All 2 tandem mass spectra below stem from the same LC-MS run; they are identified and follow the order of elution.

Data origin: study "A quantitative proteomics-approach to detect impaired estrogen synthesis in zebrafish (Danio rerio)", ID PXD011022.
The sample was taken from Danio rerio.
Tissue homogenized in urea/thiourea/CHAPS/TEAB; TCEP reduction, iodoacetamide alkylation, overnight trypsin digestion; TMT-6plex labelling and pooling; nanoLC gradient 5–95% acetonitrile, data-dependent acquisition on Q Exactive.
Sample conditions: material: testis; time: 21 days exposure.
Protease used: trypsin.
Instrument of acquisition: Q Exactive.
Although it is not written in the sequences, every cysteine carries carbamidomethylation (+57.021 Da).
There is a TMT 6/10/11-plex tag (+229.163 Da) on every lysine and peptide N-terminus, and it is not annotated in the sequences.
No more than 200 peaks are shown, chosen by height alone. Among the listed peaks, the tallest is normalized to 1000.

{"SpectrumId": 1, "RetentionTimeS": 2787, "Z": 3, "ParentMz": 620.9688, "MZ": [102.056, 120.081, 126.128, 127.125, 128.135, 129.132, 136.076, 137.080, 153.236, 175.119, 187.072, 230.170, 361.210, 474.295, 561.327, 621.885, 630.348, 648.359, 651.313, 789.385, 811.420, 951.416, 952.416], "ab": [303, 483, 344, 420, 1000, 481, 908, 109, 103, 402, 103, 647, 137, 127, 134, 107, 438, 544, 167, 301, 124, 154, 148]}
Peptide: MISSYVGENAEFER [confident]
Error: -4.3 ppm
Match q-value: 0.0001
Peak assignments: 102.056: immonium E; 120.081: immonium F; 126.128: reporter ion; 127.125: reporter ion; 128.135: reporter ion; 129.132: reporter ion; 136.076: immonium Y; 137.080: immonium Y isotope; 175.119: y1; 187.072: int. GE; 230.170: cleaved tag; 361.210: b1; 474.295: b2; 561.327: b3; 630.348: b4-H2O; 648.359: b4; 651.313: y5; 811.420: b5; 951.416: y8; 952.416: y8 isotope

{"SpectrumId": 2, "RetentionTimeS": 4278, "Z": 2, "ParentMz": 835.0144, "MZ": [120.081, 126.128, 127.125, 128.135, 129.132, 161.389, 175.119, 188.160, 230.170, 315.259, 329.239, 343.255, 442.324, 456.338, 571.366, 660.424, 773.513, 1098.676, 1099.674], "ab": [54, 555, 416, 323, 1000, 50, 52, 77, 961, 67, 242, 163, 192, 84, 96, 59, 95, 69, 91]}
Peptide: VIEPLDIGINK [confident]
Error: -5.1 ppm
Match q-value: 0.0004
Peak assignments: 126.128: reporter ion; 127.125: reporter ion; 128.135: reporter ion; 129.132: reporter ion; 230.170: cleaved tag; 329.239: b1; 442.324: b2; 571.366: b3; 660.424: y4; 773.513: y5; 1098.676: y8; 1099.674: y8 isotope